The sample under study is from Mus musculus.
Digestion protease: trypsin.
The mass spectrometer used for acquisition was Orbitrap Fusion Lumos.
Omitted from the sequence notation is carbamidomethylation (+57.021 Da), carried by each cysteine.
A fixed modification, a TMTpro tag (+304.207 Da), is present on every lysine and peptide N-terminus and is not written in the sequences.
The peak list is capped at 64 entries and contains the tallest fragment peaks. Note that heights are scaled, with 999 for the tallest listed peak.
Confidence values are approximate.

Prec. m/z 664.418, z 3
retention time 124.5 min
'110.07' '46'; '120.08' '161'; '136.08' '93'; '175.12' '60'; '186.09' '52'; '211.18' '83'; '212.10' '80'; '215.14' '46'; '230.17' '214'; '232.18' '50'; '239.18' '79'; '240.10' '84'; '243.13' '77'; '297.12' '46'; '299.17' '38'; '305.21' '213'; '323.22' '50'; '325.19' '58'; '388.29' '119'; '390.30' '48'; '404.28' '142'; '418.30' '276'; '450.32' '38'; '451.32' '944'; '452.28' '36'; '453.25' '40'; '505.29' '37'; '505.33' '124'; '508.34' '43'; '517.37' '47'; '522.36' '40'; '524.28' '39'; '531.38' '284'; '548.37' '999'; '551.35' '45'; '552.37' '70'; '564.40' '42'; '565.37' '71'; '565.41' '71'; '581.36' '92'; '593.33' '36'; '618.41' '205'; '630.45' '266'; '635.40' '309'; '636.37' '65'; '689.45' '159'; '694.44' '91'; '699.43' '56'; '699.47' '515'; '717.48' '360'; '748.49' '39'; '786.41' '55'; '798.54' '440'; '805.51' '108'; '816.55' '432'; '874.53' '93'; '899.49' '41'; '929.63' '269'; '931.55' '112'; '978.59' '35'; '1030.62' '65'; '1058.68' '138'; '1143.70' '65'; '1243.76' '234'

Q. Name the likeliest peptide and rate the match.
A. LLVSVLEQGLSPK
How sure: 0.99

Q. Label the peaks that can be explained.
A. 186.09 int(QG), 215.14 int(LE-CO), 243.13 int(LE), 299.17 int(QGL), 305.21 tag ion, 390.30 a1, 418.30 b1, 451.32 y1, 531.38 b2, 548.37 y2, 630.45 b3, 635.40 y3, 699.47 b4-H2O, 717.48 b4, 748.49 y4, 798.54 b5-H2O, 805.51 y5, 816.55 b5, 929.63 b6, 1058.68 b7, 1243.76 b9